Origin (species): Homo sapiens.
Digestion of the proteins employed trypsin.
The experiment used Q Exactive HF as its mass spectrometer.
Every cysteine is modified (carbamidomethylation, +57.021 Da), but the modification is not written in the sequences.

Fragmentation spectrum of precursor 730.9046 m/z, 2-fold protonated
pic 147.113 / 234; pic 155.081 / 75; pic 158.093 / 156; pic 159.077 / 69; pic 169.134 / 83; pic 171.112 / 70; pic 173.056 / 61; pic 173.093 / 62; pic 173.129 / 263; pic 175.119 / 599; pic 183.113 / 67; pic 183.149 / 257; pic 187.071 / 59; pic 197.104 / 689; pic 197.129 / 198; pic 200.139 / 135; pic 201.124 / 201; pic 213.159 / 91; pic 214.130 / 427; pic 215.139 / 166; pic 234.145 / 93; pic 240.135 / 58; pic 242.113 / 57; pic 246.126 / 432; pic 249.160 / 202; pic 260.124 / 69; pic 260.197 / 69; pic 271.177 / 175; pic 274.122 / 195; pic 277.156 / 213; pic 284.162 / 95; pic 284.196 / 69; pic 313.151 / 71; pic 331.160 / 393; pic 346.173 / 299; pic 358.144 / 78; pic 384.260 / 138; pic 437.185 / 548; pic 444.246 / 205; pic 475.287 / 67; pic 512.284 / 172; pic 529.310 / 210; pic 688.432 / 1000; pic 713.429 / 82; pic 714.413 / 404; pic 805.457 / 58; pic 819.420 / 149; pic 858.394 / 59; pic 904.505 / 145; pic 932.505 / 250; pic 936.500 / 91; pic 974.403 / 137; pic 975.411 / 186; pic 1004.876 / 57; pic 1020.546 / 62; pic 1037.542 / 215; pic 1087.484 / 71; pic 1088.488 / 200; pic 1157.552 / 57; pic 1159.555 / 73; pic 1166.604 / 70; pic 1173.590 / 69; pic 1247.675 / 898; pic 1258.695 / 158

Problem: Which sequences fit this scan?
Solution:
- GRPITMYIPSGIR	confident, 99%

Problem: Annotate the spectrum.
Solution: y1-17 = 158.093 | y1 = 175.119 | b2-17 = 197.104 | b2 = 214.130 | internal PSG = 242.113 | y2-17 = 271.177 | y5-17 = 512.284 | y5 = 529.310 | y7 = 805.457 | b7 = 819.420 | a8 = 904.505 | b8 = 932.505 | y8 = 936.500 | y9 = 1037.542 | y11 = 1247.675

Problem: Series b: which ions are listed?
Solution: b2, b7 and b8.

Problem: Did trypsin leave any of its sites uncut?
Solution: The peptide contains none.

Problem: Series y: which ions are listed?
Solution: y1, y5, y7, y8, y9 and y11.